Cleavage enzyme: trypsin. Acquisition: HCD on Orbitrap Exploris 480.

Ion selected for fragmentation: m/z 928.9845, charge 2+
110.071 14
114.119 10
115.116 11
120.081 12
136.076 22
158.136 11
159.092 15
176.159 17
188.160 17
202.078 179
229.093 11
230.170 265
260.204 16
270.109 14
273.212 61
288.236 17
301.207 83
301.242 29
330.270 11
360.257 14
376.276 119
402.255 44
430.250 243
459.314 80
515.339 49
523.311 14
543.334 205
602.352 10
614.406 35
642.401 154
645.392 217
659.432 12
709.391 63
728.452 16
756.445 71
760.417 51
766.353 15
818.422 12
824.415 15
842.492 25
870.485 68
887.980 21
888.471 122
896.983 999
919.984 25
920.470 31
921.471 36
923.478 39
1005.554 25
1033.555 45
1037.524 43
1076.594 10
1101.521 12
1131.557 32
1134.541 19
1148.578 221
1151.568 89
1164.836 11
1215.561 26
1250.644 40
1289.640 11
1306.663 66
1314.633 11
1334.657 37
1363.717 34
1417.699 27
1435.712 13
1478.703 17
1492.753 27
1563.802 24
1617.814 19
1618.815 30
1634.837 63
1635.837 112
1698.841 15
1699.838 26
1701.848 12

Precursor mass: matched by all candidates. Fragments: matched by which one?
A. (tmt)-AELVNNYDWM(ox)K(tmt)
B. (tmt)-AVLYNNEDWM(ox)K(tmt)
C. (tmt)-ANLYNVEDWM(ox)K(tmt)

Answer: A, (tmt)-AELVNNYDWM(ox)K(tmt). b and y ions matched: 16 for A, 8 for B and 8 for C.

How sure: near certain
Fragment matches:
  136.076 imm. Y
  159.092 imm. W
  230.170 cleaved tag
  273.212 a(1)
  301.207 b(1)
  376.276 y(1)
  402.255 a(2)
  430.250 b(2)
  459.314 y(2)-CH4SO
  515.339 a(3)
  523.311 y(2)
  543.334 b(3)
  614.406 a(4)
  642.401 b(4)
  645.392 y(3)-CH4SO
  709.391 y(3)
  728.452 a(5)
  756.445 b(5)
  760.417 y(4)-CH4SO
  824.415 y(4)
  842.492 a(6)
  870.485 b(6)
  896.983 precursor-CH4SO 2+
  919.984 precursor-H2O 2+
  920.470 precursor-NH3 2+
  923.478 y(5)-CH4SO
  1005.554 a(7)
  1033.555 b(7)
  1037.524 y(6)-CH4SO
  1101.521 y(6)
  1131.557 b(8)-NH3
  1148.578 b(8)
  1151.568 y(7)-CH4SO
  1215.561 y(7)
  1250.644 y(8)-CH4SO
  1306.663 a(9)
  1314.633 y(8)
  1334.657 b(9)
  1363.717 y(9)-CH4SO
  1417.699 b(10)-CH4SO
  1492.753 y(10)-CH4SO